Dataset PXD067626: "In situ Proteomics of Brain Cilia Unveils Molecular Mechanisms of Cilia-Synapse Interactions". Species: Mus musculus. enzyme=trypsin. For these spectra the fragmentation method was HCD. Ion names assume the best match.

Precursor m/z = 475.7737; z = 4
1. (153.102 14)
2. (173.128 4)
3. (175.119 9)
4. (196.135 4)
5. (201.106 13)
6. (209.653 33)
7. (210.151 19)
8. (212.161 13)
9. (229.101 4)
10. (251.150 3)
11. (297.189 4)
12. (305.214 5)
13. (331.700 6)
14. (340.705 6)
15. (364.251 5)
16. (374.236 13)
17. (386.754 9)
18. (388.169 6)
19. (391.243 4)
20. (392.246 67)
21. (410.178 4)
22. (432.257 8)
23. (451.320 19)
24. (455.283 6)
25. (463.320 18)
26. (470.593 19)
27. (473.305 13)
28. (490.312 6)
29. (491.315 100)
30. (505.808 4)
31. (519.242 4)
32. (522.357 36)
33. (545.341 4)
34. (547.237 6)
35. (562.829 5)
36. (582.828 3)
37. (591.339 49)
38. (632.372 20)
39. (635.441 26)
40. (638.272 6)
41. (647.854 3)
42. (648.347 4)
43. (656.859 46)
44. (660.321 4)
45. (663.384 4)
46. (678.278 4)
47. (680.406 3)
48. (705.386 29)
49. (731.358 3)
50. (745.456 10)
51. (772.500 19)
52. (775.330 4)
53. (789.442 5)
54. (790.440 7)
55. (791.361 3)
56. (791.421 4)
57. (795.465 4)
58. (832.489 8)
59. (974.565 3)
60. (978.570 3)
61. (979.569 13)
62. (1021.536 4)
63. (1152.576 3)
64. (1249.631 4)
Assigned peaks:
491.32	b2
392.25	b1
591.34	y8^2
656.86	y9^2
522.36	y2
705.39	y10^2
635.44	y3
470.59	y10^3
451.32	y1
772.50	y4
463.32	a2
201.11	int PM-CO
473.31	b2-H2O
386.75	y4^2
638.27	int PMGNTH
455.28	y5^2
305.21	whole tag
562.83	y7^2
364.25	a1
229.10	int PM
410.18	int GNTH
505.81	y6^2
648.35	y9-NH3^2
582.83	y8-NH3^2
647.85	y9-H2O^2
251.15	int HL
Peptide matches:
1. (+304.21)-SVPMGNTHHLAK(+304.21) (confidence 0.99)
Elemental formula: C71[13C]14H140N20[15N]4O22S | Monoisotopic mass: 1899.0646 Da | Bonds covered: 11 of 11 | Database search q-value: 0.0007 | Protein match: Importin-4 (Ipo4, Q8VI75) | Protein positions: 446-457 | Observed mass: 1899.066 Da | Order taken from the database: none